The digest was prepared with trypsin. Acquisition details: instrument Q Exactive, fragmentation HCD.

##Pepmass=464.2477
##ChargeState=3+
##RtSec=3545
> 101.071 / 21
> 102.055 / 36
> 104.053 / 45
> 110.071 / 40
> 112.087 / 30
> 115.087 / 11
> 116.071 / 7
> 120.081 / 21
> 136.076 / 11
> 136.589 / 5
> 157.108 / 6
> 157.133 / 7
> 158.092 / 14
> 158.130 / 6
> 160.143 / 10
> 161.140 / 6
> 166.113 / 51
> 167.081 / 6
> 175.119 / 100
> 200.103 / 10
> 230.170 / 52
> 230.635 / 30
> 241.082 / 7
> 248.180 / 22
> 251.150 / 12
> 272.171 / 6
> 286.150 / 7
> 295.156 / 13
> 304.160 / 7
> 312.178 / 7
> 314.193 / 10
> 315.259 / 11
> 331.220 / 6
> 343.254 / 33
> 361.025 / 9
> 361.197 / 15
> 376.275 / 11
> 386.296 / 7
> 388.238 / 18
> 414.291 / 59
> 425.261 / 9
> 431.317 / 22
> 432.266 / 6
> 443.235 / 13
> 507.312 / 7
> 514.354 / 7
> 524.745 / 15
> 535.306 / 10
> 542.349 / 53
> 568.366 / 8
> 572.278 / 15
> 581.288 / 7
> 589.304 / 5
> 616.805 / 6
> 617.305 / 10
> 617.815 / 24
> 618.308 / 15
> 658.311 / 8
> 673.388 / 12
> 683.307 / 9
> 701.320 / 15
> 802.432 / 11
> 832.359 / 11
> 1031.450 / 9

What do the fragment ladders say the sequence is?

The precursor has m/z 464.2477 and charge 3+, which gives a neutral mass of 1389.721 Da.

y ladder, starting at 19.018 for water plus a proton, read from the C-terminus:
y1 175.119: +156.101 = R
y2 331.220: +156.101 = R
y4 589.304: +258.084 = maybe E + E
Difference between MH+ and the last y ion: 801.42 = residues left unassigned

The b-ion series, read from the N-terminus, with a start of 1.007 (one proton):
b1 343.254: +342.247 = L/I with the terminal +229.16
b2 414.291: +71.037 = A
b3 542.349: +128.058 = Q
b4 673.388: +131.039 = M
b5 802.432: +129.044 = E

Together the steps give [+229.1629]-LAQME<gap 258.084>RR, with each open stretch written as its mass. L stands for leucine or isoleucine, which have the same mass.

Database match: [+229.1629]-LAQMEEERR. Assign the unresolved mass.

258.084 = EE (calculated 258.085)
The peptide's calculated mass is 1389.724 Da.

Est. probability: 0.99
Fragment assignments: 175.12: y1, 331.22: y2, 166.11: y2^2+, 230.64: y3^2+, 589.30: y4, 295.16: y4^2+, 524.75: y8^2+, 343.25: b1, 414.29: b2, 542.35: b3, 673.39: b4, 802.43: b5, 157.11: y1-H2O, 158.09: y1-NH3, 314.19: y2-NH3, 443.24: y3-NH3, 572.28: y4-NH3, 286.15: y4-H2O^2+, 701.32: y5-NH3, 832.36: y6-NH3, 1031.45: y8-NH3, 315.26: a1, 386.30: a2, 514.35: a3, 200.10: internal AQ, 101.07: immonium Q, 102.06: immonium E, 104.05: immonium M, 112.09: immonium R-NH3, 230.17: intact tag